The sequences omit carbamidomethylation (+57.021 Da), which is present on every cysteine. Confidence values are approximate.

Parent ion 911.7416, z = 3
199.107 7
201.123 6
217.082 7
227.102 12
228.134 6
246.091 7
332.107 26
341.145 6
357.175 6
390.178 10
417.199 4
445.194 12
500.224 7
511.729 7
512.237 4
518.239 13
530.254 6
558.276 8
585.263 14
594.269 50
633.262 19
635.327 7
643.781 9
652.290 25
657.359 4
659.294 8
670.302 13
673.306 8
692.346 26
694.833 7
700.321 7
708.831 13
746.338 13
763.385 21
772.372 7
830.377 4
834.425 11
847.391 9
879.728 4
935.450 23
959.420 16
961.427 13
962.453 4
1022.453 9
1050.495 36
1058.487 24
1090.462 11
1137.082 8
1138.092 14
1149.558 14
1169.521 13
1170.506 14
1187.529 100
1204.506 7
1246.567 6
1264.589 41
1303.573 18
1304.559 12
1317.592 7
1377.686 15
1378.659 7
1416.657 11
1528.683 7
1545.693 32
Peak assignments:
y3 +HSF 390.178
y4 +Q 518.239
y5 +D 633.262
y6 +L 746.338
y7 +T 847.391
y8 +N 961.427
y10 +PE 1187.529
y10^2 594.269
b5 530.254
b7 +YH 830.377
b8 +E 959.420
b9 +V 1058.487
b11 +MN 1303.573
b11^2 652.290
b12 +L 1416.657
b12^2 708.831
b13 +E 1545.693
b18^2 1050.495
y4-H2O 500.224
y10-H2O 1169.521
y10-NH3 1170.506
y10-H2O^2 585.263
b11-NH3^2 643.781
b12-NH3^2 700.321
b13-NH3 1528.683
internal EP-CO 199.107
internal EP 227.102
internal NL 228.134
internal MN 246.091
internal PEN 341.145
internal NLE 357.175
internal PENTLD 670.302
Interpretation: VSNTQYHEVMNLEPENTLDQHSF isolated at M+1
Certainty: good, 90%
Not ruled out: nothing close
Chemical formula: C117H174N32O42S; Explained intensity: 60%; From protein: Centromere/kinetochore protein zw10 homolog (ZW10, O43264); Position in protein: 450-472; Order not shown by the fragments: V1-Q5, Y6-H7, M10-N11, P14-E15, H21-F23

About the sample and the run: Source species: Homo sapiens. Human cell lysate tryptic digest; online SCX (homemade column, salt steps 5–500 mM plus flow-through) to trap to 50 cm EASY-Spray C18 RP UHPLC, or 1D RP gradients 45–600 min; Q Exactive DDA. Fragmentation mode: HCD.